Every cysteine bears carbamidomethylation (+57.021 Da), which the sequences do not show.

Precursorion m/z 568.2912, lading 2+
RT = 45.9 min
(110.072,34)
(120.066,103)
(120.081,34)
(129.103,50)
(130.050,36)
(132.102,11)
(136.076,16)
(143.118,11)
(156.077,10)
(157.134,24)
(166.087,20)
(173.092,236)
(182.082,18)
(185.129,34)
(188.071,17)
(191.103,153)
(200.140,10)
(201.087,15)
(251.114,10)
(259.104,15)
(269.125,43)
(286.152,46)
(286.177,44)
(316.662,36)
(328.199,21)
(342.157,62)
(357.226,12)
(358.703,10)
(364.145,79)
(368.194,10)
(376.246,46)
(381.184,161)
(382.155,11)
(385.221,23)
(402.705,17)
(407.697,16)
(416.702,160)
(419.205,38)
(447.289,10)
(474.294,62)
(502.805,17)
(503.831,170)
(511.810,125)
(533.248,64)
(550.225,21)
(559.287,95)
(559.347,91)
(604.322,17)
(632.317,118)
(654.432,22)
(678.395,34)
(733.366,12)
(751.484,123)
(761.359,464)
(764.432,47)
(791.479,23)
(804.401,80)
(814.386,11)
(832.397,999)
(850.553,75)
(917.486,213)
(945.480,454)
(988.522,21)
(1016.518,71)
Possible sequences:
1. RDFGGVEAIAT: 65%
2. RFDGGVEAIAT: 5%
3. anything else: 30%
Two adjacent residues could be the other way round.
Measured neutral mass: 1134.568 Da
Annotated peaks for the first candidate: [(832.40, "b8"), (761.36, "b7"), (945.48, "b9"), (173.09, "y2-H2O"), (917.49, "a9"), (381.18, "b7++"), (416.70, "b8++"), (191.10, "y2"), (632.32, "b6"), (120.07, "y1"), (559.29, "parent-H2O++"), (804.40, "a8"), (1016.52, "b10"), (533.25, "b5"), (286.18, "y3-H2O"), (419.21, "b3"), (316.66, "b6++"), (120.08, "Imm-F"), (185.13, "int(AI)"), (157.13, "int(AI-CO)"), (988.52, "a10"), (604.32, "a6"), (407.70, "b8-H2O++"), (201.09, "int(EA)"), (733.37, "a7"), (814.39, "b8-H2O")]

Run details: The origin of the sample is Homo sapiens. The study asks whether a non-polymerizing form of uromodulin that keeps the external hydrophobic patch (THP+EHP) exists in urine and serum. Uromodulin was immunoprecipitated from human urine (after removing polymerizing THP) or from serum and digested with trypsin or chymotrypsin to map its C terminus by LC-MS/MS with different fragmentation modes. Conditions of this sample: method: Orbitrap Fusion Lumos, chymotrypsin digest, EThcD. Enzymatic digestion was performed using chymotrypsin. Precursors were fragmented using HCD.